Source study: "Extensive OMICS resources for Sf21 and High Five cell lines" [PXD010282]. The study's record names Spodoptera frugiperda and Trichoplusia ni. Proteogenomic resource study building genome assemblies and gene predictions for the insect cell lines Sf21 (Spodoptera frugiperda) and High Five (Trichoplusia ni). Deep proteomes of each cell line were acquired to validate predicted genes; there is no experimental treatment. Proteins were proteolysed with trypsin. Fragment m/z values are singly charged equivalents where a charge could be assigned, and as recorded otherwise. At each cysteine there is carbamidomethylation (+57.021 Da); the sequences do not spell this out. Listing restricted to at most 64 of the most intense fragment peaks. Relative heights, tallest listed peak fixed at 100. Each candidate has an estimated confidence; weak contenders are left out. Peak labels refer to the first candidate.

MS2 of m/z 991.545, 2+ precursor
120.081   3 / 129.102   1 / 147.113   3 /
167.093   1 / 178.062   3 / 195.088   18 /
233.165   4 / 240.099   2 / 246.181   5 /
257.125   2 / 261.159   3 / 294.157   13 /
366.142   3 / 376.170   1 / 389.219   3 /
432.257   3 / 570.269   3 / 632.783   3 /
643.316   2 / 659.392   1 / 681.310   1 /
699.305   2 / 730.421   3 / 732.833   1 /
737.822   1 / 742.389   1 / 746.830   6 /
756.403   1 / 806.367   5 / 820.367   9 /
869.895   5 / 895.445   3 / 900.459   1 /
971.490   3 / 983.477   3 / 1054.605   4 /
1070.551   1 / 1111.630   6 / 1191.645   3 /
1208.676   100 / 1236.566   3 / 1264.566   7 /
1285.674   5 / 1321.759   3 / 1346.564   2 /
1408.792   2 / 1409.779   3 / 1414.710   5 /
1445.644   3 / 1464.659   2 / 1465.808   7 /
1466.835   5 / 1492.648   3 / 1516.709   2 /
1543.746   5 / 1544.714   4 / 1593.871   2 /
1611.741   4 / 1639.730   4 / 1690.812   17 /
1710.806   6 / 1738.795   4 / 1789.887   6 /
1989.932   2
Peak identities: y4 = 432.257; y7 +ANI = 730.421; y10 +PQV = 1054.605; y11 +G = 1111.630; y12 +P = 1208.676; y13 +L = 1321.759; y14 +S = 1408.792; y15 +G = 1465.808; y16 +Q = 1593.871; b2 +FI = 261.159; b3 +Q = 389.219; y12-NH3 = 1191.645; b6-H2O = 643.316; b7-H2O = 756.403; a2 = 233.165; int. QQ = 257.125; immonium F = 120.081
Peptide: FIQQGSLPGPQVANIGVTR (confidence 0.99)
PTMs: none; Molecular formula: C88H144N26O26; Calculated monoisotopic mass: 1981.0745 Da; Bonds covered: 10 of 18; Order not fixed by the main ion series: F1-I2, P10-V12, A13-I15, G16-R19